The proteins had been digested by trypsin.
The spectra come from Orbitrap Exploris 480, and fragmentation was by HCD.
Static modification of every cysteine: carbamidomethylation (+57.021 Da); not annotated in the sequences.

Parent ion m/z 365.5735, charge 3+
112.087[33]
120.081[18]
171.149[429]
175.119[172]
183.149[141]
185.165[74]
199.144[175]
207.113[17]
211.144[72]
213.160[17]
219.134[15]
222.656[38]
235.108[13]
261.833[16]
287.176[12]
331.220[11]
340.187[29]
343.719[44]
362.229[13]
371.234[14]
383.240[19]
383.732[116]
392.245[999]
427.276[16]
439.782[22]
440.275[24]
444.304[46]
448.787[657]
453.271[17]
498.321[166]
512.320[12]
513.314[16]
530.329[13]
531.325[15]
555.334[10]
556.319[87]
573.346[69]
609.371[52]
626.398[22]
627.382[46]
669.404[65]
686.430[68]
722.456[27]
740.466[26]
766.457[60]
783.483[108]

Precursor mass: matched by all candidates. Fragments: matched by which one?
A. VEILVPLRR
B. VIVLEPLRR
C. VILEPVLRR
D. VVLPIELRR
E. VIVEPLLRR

Answer: D
Tally of matched b and y ions: 5 for A, 8 for B, 6 for C, 13 for D and 8 for E.

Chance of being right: 0.99
Matched peaks: 175.119 (y_1); 331.220 (y_2); 444.304 (y_3); 222.656 (y_3²⁺); 573.346 (y_4); 287.176 (y_4²⁺); 686.430 (y_5); 343.719 (y_5²⁺); 783.483 (y_6); 392.245 (y_6²⁺); 261.833 (y_6³⁺); 448.787 (y_7²⁺); 498.321 (y_8²⁺); 199.144 (b_2); 427.276 (y_3-NH3); 555.334 (y_4-H2O); 556.319 (y_4-NH3); 669.404 (y_5-NH3); 766.457 (y_6-NH3); 383.240 (y_6-H2O²⁺); 383.732 (y_6-NH3²⁺); 439.782 (y_7-H2O²⁺); 440.275 (y_7-NH3²⁺); 171.149 (a_2); 183.149 (int LP-CO); 185.165 (int VL-CO); 211.144 (int LP); 213.160 (int VL); 340.187 (int PIE); 453.271 (int LPIE); 512.320 (int IELR); 609.371 (int PIELR); 112.087 (imm R-NH3)